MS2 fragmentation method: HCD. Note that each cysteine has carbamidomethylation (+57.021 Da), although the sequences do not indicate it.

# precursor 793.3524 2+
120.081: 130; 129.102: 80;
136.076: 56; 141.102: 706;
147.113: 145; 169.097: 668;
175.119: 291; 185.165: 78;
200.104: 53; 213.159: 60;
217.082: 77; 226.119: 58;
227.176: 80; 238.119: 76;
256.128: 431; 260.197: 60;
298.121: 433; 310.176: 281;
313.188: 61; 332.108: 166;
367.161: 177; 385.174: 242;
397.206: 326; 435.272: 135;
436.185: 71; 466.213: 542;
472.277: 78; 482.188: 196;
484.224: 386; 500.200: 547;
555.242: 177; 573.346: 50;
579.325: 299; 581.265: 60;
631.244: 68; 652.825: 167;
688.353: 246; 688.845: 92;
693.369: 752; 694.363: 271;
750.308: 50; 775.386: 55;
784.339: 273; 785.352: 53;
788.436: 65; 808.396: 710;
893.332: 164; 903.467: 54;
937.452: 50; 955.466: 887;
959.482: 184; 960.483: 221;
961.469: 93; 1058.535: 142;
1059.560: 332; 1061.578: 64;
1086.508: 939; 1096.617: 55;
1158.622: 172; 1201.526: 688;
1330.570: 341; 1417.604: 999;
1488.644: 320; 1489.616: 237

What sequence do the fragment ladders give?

Precursor m/z 793.3524 at 2+ works out to 1584.690 Da neutral mass.

y ladder as read from the C-terminus, with water plus a proton (19.018) as the base:
y1 175.119: +156.101 = R
y3 435.272: +260.153 = possibly F + L/I (order not shown)
y5 579.325: +144.053 = possibly G + S (order not shown)
y6 693.369: +114.044 = N
y7 808.396: +115.027 = D
y8 955.466: +147.070 = F
y9 1086.508: +131.042 = M
y10 1201.526: +115.018 = D
y11 1330.570: +129.044 = a mass that would fit E
y12 1417.604: +87.034 = S
y13 1488.644: +71.040 = A
Last y -> MH+ (whole peptide): 97.05 = P

b series, N-terminal end first, starting from the mass of a proton (1.007):
b2 169.097: +168.090 = possibly A + P (order not shown)
b3 256.128: +87.031 = S
b4 385.174: +129.046 = a mass that would fit E
b5 500.200: +115.026 = D
b6 631.244: +131.044 = M
b8 893.332: +262.088 = possibly D + F, or M + M (order not shown)

Sequence with mass gaps: PAS<129.046>DMFDN<144.053><260.153>R.

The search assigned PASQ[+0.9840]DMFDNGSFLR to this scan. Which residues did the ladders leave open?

129.046: Q[+0.9840], 129.043 by calculation
144.053: GS, 144.053 by calculation
260.153: FL, 260.152 by calculation
Total: 1584.688 Da calculated, 1584.690 Da from the precursor.

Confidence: very high
Assignments:
120.08  F immonium
141.10  a2
169.10  b2
175.12  y1
217.08  int. SQ[+0.9840]
238.12  b3-H2O
256.13  b3
332.11  int. SQ[+0.9840]D
367.16  b4-H2O
385.17  b4
435.27  y3
482.19  b5-H2O
500.20  b5
579.33  y5
631.24  b6
693.37  y6
784.34  precursor-H2O++
808.40  y7
893.33  b8
937.45  y8-H2O
955.47  y8
1086.51  y9
1201.53  y10
1330.57  y11
1417.60  y12
1488.64  y13